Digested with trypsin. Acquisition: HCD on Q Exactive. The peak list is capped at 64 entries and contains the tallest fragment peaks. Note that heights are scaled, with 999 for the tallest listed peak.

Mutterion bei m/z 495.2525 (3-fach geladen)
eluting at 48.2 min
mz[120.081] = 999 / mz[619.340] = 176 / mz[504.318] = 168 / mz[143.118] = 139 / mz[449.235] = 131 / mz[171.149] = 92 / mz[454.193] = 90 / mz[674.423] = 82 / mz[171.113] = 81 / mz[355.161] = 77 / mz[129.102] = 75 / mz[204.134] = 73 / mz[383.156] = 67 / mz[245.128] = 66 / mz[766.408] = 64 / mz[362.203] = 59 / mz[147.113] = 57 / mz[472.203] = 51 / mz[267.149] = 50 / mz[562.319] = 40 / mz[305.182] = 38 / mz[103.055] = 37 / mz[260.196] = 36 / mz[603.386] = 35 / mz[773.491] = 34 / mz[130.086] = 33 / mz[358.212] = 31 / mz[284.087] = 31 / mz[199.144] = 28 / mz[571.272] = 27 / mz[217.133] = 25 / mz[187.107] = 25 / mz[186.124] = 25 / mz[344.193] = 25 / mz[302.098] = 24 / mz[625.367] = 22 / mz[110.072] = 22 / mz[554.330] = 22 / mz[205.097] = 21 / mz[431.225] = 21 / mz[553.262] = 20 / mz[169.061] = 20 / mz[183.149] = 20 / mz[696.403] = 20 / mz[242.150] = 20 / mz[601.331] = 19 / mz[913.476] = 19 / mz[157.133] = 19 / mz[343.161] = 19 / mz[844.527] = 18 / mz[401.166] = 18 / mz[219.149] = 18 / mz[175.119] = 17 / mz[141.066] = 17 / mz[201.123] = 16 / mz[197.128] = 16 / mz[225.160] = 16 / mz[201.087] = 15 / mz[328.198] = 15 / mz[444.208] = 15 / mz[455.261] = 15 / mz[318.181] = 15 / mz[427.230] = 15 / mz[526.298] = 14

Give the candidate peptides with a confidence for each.
EGDVAVFFGLSGTGK
Probability correct: 0.99

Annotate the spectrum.
120.081: imm(F)
129.102: y1-H2O
130.086: y1-NH3
143.118: int VA-CO
147.113: y1
169.061: b2-H2O
171.113: int VA
186.124: y2-H2O
187.107: y2-NH3
201.123: int LS
204.134: y2
205.097: int FG
284.087: b3-H2O
302.098: b3
305.182: y3
318.181: int AVF
343.161: int GDVA
344.193: y4-H2O
362.203: y4
383.156: b4-H2O
401.166: b4
431.225: y5-H2O
444.208: a5
449.235: y5
454.193: b5-H2O
472.203: b5
553.262: b6-H2O
562.319: y6
571.272: b6
601.331: y7-H2O
619.340: y7
766.408: y8
913.476: y9

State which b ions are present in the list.
b3, b4, b5 and b6.

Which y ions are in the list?
y1, y2, y3, y4, y5, y6, y7, y8 and y9.

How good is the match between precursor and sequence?
The theoretical value, m/z 495.2524, yields a relative error of +0.1 ppm.